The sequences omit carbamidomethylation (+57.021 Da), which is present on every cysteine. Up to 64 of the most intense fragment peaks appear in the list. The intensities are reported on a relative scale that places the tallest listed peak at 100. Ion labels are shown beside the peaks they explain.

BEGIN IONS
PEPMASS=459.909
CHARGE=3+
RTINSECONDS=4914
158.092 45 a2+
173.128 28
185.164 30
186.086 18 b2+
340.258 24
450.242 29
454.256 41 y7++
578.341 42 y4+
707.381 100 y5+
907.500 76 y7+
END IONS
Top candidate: NAGEVSLEFRQK, high, 90%

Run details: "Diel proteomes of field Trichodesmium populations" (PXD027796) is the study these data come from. Sample details: organism: Trichodesmium; material: colonies of mixed morphology; setting: open ocean surface, subtropical Atlantic; extract: SDS protein extract, tryptic digest. The enzyme used for digestion was trypsin. Analysis was carried out on Q Exactive HF.